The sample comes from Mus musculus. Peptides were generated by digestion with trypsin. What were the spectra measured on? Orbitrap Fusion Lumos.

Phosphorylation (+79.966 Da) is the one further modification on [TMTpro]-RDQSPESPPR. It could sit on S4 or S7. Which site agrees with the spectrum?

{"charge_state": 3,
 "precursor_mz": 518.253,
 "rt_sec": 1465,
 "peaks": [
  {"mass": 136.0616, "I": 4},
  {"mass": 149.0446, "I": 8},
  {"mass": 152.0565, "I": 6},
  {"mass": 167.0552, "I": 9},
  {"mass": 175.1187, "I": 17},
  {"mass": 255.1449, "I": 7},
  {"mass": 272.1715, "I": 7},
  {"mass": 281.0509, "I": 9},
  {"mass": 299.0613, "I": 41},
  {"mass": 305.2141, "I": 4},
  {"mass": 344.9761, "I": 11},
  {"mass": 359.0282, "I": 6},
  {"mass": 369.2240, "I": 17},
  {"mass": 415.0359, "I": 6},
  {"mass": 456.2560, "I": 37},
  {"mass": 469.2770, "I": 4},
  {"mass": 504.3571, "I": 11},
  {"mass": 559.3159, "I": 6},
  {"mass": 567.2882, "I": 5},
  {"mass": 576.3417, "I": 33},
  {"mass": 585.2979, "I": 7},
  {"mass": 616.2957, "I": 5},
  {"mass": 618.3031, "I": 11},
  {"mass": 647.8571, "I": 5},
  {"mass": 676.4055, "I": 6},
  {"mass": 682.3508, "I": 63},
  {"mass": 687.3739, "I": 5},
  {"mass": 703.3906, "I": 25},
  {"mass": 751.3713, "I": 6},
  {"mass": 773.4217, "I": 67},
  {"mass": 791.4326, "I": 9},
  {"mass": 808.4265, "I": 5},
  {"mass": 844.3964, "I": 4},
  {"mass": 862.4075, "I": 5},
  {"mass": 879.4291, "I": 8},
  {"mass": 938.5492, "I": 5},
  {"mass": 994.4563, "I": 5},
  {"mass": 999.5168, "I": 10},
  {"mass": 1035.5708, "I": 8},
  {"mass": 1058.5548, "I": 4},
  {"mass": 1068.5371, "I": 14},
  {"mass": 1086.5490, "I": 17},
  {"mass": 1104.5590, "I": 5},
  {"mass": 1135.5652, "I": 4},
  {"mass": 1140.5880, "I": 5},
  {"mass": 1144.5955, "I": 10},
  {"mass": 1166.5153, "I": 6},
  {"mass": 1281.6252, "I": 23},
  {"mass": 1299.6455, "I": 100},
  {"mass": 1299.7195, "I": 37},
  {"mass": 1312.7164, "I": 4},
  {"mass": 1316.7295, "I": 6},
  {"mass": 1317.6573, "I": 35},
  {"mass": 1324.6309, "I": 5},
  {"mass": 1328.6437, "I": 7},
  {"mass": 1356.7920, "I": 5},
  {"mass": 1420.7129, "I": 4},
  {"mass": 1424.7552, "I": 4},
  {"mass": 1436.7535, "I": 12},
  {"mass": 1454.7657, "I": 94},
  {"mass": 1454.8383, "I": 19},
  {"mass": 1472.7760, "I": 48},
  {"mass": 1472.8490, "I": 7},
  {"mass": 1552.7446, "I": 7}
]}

S4, not S7, is consistent with y(4)+ at 456.2560, y(5)+ at 585.2979 and y(6)+ at 682.3508. With the modification at S4, the peptide reads [TMTpro]-RDQS[Phospho]PESPPR.

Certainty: 99%
Fragment annotation: 175.12 y(1)+ | 272.17 y(2)+ | 369.22 y(3)+ | 456.26 y(4)+ | 585.30 y(5)+ | 682.35 y(6)+ | 576.34 b(2)+ | 255.14 y(2)-NH3+ | 567.29 y(5)-H2O+ | 751.37 y(7)-H3PO4+ | 879.43 y(8)-H3PO4+ | 994.46 y(9)-H3PO4+ | 559.32 b(2)-NH3+ | 687.37 b(3)-NH3+ | 773.42 b(4)-H3PO4+ | 999.52 b(6)-H3PO4+ | 1086.55 b(7)-H3PO4+ | 1166.52 b(7)-H2O+ | 676.41 a(3)+ | 1552.74 precursor+ | 305.21 whole tag